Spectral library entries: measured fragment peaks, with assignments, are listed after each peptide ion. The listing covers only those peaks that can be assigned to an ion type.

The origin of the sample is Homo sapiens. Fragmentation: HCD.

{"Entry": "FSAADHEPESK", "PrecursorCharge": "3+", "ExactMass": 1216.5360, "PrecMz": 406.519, "msms": {"110.072": [16, "immonium H"], "120.081": [100, "immonium F"], "129.103": [19, "y1-H2O"], "130.086": [3, "y1-NH3"], "131.082": [6, "internal-SA-CO"], "147.112": [11, "y1"], "159.077": [12, "internal-SA"], "207.113": [15, "a2"], "216.134": [5, "y2-H2O"], "234.145": [30, "y2"], "235.110": [3, "b2"], "267.109": [4, "internal-HE"], "363.676": [6, "y6^2"], "456.707": [15, "y8^2"], "460.241": [25, "y4"], "483.706": [3, "b9-H2O^2"], "492.226": [14, "y9^2"], "535.743": [29, "y10^2"], "589.283": [5, "y5"]}}
Confidence: almost certain

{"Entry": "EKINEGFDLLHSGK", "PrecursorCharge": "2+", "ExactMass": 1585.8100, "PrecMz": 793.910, "msms": {"110.072": [64, "immonium H"], "120.081": [19, "immonium F"], "129.102": [96, "y1-H2O"], "130.086": [13, "y1-NH3"], "147.113": [21, "y1"], "204.134": [14, "y2"], "240.134": [100, "b2-H2O"], "258.145": [21, "b2"], "291.166": [51, "y3"], "353.219": [24, "b3-H2O"], "371.229": [47, "b3"], "428.224": [44, "y4"], "541.310": [16, "y5"], "614.323": [17, "b5"], "654.395": [18, "y6"], "729.386": [19, "y13^2"], "769.420": [14, "y7"], "784.903": [42, "parent-H2O^2"], "916.494": [15, "y8"], "973.510": [55, "y9"], "1084.540": [13, "y10-H2O"], "1102.558": [23, "y10"], "1159.606": [25, "b10"], "1199.570": [13, "y11-NH3"], "1216.599": [74, "y11"], "1296.664": [11, "b11"], "1329.682": [40, "y12"]}}
Confidence: almost certain

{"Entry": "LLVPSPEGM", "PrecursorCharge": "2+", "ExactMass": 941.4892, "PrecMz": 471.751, "msms": {"70.066": [66, "immonium P"], "72.081": [39, "immonium V"], "84.045": [9, "immonium E-H2O"], "86.097": [100, "immonium L/I"], "102.055": [12, "immonium E"], "104.053": [26, "immonium M"], "150.058": [51, "y1"], "157.097": [5, "internal-PS-CO"], "167.081": [5, "internal-PS-H2O"], "169.133": [2, "internal-VP-CO"], "185.092": [17, "internal-PS"], "189.069": [2, "y2-H2O"], "197.128": [6, "internal-VP"], "199.107": [10, "internal-PE-CO"], "199.180": [42, "a2"], "207.079": [28, "y2"], "227.102": [34, "internal-PE"], "227.175": [58, "b2"], "284.124": [10, "internal-PEG"], "296.124": [3, "internal-SPE-H2O"], "314.135": [6, "internal-SPE"], "326.242": [5, "b3"], "411.184": [10, "internal-PSPE"], "415.164": [5, "y4-H2O"], "433.174": [21, "y4"], "468.207": [2, "internal-PSPEG"], "492.319": [2, "b5-H2O"], "520.206": [2, "y5"], "617.259": [2, "y6"]}}
Confidence: almost certain